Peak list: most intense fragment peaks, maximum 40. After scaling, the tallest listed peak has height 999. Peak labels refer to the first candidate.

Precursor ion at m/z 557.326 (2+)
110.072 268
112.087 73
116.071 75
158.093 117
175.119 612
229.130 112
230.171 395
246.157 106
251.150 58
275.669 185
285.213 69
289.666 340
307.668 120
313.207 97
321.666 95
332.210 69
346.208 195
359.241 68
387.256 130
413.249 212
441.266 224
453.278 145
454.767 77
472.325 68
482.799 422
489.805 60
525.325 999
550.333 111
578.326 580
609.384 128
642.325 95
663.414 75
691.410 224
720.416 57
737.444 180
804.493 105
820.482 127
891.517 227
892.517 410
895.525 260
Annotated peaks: 525.325: p-CH4SO++, 175.119: y1, 578.326: b3-CH4SO, 230.171: tag ion, 110.072: imm(H), 691.410: b4-CH4SO, 441.266: b2-CH4SO, 737.444: y6, 609.384: y5, 158.093: y1-NH3, 229.130: y2-NH3, 246.157: y2, 804.493: b5-CH4SO, 642.325: b3, 112.087: imm(R-NH3), 472.325: y4, 359.241: y3, 720.416: y6-NH3
Shortlist:
#1 (tmt)-M(ox)QHLIAR	confident, 99%
PTMs: a TMT 6/10/11-plex tag on the N-terminus and oxidation on M1 | Intensity explained: 55% | Cleavages seen: 6 of 6 | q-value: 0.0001 | Source protein: Pyruvate kinase PKM (Pkm, P52480) | Position in protein: 377-383 | Organism: Mus musculus | Observed mass: 1112.637 Da

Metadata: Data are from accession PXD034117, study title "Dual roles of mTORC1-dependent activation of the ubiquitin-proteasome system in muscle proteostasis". Sample source (organism): Mus musculus. The sample: material: skeletal muscle. Protease: trypsin. The spectra were recorded on Q Exactive HF.